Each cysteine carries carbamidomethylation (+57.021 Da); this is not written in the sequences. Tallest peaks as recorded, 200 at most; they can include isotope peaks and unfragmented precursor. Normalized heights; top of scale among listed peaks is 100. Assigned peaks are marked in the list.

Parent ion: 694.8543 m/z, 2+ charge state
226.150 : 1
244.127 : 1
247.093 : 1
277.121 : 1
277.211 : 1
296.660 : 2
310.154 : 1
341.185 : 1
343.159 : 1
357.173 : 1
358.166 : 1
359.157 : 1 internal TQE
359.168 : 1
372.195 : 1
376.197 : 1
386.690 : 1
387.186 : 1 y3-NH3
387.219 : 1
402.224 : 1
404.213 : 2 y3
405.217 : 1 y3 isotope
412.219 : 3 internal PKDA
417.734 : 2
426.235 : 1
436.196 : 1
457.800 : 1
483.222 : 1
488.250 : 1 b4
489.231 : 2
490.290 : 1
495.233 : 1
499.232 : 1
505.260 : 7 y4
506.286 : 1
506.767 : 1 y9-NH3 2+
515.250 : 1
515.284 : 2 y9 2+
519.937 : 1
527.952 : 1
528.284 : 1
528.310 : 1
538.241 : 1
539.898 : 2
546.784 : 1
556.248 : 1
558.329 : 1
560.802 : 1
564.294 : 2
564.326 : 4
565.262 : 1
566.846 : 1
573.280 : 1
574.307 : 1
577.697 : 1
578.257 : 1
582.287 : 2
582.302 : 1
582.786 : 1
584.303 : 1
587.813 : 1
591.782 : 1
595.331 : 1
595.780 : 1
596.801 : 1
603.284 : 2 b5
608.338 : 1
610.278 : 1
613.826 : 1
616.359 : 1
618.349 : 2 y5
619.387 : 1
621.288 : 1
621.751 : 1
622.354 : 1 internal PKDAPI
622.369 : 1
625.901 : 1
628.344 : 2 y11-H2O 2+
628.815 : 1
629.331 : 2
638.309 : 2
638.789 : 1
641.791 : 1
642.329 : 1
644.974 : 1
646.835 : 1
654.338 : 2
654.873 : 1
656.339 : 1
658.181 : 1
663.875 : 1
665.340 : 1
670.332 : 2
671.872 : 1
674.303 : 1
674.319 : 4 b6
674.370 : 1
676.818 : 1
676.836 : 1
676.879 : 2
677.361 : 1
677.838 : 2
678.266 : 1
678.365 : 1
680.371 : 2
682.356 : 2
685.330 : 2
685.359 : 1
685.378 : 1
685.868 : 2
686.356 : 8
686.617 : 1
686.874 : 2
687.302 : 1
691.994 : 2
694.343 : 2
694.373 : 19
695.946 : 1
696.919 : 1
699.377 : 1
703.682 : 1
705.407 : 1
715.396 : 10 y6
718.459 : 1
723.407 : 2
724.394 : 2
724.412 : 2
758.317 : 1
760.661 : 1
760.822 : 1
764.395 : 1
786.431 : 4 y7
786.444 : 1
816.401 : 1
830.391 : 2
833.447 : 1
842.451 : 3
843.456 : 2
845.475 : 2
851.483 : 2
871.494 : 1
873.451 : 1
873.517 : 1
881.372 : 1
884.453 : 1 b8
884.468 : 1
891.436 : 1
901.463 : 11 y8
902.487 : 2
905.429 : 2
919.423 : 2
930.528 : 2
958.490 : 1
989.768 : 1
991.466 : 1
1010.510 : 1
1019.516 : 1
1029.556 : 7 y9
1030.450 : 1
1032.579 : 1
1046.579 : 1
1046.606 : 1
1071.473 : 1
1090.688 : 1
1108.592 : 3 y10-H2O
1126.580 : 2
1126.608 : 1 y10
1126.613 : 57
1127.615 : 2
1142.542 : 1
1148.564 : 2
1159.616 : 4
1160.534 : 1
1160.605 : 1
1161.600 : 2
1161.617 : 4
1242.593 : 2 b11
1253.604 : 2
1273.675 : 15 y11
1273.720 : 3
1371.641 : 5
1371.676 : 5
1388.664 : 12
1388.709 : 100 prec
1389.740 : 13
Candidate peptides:
1. DFPKDAPITQEK [0.99]
Modifications: none; Chemical formula: C62H97N15O21; Calculated monoisotopic mass: 1387.6983 Da; Intensity explained: 37%; Neutral mass: 1387.694 Da; Residues whose order the peaks leave open: Q10-E11

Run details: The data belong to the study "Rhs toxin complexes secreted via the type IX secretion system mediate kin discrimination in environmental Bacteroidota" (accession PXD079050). The sample originates from Chryseobacterium nematophagum. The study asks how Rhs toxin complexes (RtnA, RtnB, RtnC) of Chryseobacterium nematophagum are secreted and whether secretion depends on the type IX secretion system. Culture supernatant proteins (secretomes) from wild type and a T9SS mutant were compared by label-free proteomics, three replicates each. Experimental condition: material: culture supernatant (secreted proteins); genotype: wild type; time: overnight culture; extract: TCA precipitation. enzyme=trypsin. For these measurements the instrument was timsTOF HT.